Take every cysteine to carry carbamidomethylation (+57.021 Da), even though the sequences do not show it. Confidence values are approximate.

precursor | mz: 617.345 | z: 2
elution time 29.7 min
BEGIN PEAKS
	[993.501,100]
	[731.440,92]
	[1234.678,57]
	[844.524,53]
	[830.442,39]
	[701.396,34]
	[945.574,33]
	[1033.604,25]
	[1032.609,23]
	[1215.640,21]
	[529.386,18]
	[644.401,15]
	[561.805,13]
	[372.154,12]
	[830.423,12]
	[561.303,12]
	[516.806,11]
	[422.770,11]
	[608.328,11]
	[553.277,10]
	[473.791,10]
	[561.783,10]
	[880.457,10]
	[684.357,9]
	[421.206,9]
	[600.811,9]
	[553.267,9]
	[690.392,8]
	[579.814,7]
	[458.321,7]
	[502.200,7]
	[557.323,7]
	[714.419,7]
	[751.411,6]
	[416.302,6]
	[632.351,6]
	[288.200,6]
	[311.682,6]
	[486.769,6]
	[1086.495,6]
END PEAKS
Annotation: 288.200 -> y(2), 416.302 -> y(3), 529.386 -> y(4), 644.401 -> y(5), 731.440 -> y(6), 844.524 -> y(7), 422.770 -> y(7)^2+, 945.574 -> y(8), 1032.609 -> y(9), 516.806 -> y(9)^2+, 714.419 -> y(6)-NH3, 372.154 -> b(4)-H2O, 608.328 -> precursor-H2O^2+, 1033.604 -> y(9) isotope
Shortlist: {"SNSTISDLKLR": "very high"}
Modified residues: none | Calculated monoisotopic mass: 1232.6725 Da | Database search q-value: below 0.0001 | Protein: SusC/RagA family TonB-linked outer membrane protein (D1632_09145, A0A3M7LE51) | Location: 516-526 | Measured neutral mass: 1232.675 Da

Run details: Species: Chryseobacterium nematophagum. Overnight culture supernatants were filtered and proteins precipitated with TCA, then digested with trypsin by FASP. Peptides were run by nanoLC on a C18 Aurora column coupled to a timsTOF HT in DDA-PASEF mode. The sample: material: culture supernatant (secreted proteins); time: overnight culture; extract: TCA precipitation. Proteins were proteolysed with trypsin. Spectra were acquired on timsTOF HT.